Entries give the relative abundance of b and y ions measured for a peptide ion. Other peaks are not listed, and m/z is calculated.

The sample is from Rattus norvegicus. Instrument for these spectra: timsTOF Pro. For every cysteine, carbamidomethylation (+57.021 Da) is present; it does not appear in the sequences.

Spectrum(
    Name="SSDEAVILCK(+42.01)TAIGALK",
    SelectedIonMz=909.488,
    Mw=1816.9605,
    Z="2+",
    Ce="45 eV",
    mzs=[260.197,290.098,331.234,388.255,419.141,490.178,501.340,572.377,589.246,673.424,702.330,815.415,843.530,975.445,1003.560,1116.645,1145.551,1229.729,1246.598,1328.797,1399.834],
    intensities=[427,472,417,367,527,497,507,276,999,331,371,256,231,306,286,281,161,105,55,181,191],
    ion=["y2","b3","y3","y4","b4","b5","y5","y6","b6","y7","b7","b8","y8","b9","y9","y10","b10","y11","b11","y12","y13"]
)

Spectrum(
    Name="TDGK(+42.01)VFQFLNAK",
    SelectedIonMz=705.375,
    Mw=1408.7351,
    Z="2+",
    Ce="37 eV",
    mzs=[217.082,218.150,332.193,444.209,445.277,543.277,592.345,690.346,720.404,818.404,867.472,965.473,966.541,1078.557,1136.646,1193.668,1308.695],
    intensities=[445,277,583,693,258,234,339,53,726,220,999,100,315,229,268,263,124],
    ion=["b2","y2","y3","b4","y4","b5","y5","b6","y6","b7","y7","b8","y8","b9","y9","y10","y11"]
)

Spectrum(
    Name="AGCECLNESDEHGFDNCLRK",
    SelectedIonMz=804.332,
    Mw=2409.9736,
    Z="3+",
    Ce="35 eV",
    mzs=[418.139,578.170,638.299,690.372,691.254,695.812,739.328,803.849,805.297,805.398,860.871,917.413,934.339,952.467,997.428,1009.488,1061.949,1136.398,1141.965,1146.547,1170.476],
    intensities=[455,353,999,155,227,508,371,676,586,114,742,425,245,185,508,395,389,78,269,227,389],
    ion=["b4","b5","y10^2","y5","b6","y11^2","y12^2","y13^2","b7","y6","y14^2","y15^2","b8","y7","y16^2","y8","y17^2","b10","y18^2","y9","y19^2"]
)

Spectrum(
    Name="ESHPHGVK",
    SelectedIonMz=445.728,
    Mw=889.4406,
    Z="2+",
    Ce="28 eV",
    mzs=[303.203,354.141,440.262,537.314,588.253,645.274,674.373,744.342,761.405],
    intensities=[121,233,256,999,206,442,307,153,286],
    ion=["y3","b3","y4","y5","b5","b6","y6","b7","y7"]
)

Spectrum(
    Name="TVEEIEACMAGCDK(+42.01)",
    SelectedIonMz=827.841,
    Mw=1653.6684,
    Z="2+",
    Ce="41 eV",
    mzs=[304.150,330.166,459.209,464.181,521.202,572.293,592.240,701.335,723.280,772.372,883.311,932.403,954.348,1063.443,1083.390,1134.481,1196.474,1325.517,1351.533,1454.560],
    intensities=[828,65,427,296,854,718,999,427,502,758,412,542,547,216,261,216,276,141,65,236],
    ion=["y2","b3","b4","y3","y4","b5","y5","b6","y6","b7","y7","b8","y8","b9","y9","b10","y10","y11","b12","y12"]
)

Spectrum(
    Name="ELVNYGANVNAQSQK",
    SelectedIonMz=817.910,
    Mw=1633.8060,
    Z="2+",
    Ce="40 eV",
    mzs=[243.134,275.171,342.202,362.203,456.245,490.262,561.299,619.309,675.342,676.330,747.367,774.410,861.410,888.453,959.490,960.479,1016.512,1179.575,1293.618],
    intensities=[532,690,72,481,309,439,302,295,712,165,798,460,647,999,187,381,417,316,187],
    ion=["b2","y2","b3","y3","b4","y4","y5","b5","y6","b6","b7","y7","b8","y8","y9","b9","y10","y11","y12"]
)

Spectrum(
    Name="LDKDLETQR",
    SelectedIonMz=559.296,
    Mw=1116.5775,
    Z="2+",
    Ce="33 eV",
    mzs=[533.268,646.352,761.379,815.415,889.474,1004.501],
    intensities=[699,999,689,359,407,650],
    ion=["y4","y5","y6","b7","y7","y8"]
)

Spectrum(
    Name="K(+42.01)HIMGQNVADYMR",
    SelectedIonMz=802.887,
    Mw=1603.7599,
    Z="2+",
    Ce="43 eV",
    mzs=[306.159,308.172,421.256,469.223,552.296,584.250,609.318,655.287,737.376,754.355,851.419,868.398,950.488,996.457,1021.525,1053.478,1136.552,1184.519,1297.603,1299.615],
    intensities=[437,999,606,298,418,358,234,447,492,348,303,303,149,109,308,378,308,333,249,60],
    ion=["y2","b2","b3","y3","b4","y4","b5","y5","b6","y6","b7","y7","b8","y8","b9","y9","b10","y10","y11","b11"]
)